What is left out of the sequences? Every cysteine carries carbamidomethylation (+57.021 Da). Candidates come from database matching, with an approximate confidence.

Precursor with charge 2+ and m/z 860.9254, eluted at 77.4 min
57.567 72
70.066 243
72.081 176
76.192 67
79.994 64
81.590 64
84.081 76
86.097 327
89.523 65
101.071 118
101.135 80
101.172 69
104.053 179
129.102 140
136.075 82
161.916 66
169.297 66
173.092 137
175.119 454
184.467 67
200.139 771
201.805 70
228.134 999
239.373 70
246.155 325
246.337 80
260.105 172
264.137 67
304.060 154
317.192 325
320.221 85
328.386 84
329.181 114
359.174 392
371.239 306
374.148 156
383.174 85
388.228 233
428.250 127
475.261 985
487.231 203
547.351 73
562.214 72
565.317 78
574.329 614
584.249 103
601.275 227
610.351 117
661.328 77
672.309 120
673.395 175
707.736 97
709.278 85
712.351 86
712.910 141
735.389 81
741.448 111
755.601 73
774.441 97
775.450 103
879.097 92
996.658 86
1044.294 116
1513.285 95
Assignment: NIMQNAM[+15.9949]QTVVSAAAR
Match confidence: 99%
PTMs: oxidation on M7; Calculated mass: 1719.8396 Da; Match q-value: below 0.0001; From protein: Succinate dehydrogenase [ubiquinone] flavoprotein subunit, mitochondrial (CNAG_04189, J9VU59); Residues: 559-574; Neutral mass: 1719.836 Da
Interpreted peaks:
- 228.134: b2
- 475.261: y5
- 200.139: a2
- 574.329: y6
- 175.119: y1
- 359.174: b3
- 86.097: Imm-L/I
- 317.192: y3
- 246.155: y2
- 388.228: y4
- 601.275: b5
- 487.231: b4
- 104.053: Imm-M
- 72.081: Imm-V
- 673.395: y7
- 260.105: MQ internal
- 374.148: MQN internal
- 428.250: QTVV internal
- 672.309: b6
- 101.071: Imm-Q
- 329.181: QTV internal
- 584.249: b5-NH3
- 774.441: y8
Likely co-fragmented peptide: DAPDYFVLSGHM[+15.9949]PVR/2 at m/z 860.41, with y3 371.239, b5 562.214, b6 709.278, y6 712.351

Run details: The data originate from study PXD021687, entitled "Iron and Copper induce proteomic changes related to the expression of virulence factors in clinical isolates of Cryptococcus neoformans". Source organism: Cryptococcus neoformans VNI. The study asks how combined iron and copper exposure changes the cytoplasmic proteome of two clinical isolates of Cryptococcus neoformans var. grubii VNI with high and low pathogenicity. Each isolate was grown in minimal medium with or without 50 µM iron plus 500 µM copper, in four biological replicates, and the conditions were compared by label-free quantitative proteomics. Recorded for this sample: strain: clinical isolate 2807 (VNI); material: cytoplasmic protein extract of yeast cells; medium: minimal medium. Enzymatic digestion was performed using trypsin. Spectra from Q Exactive HF.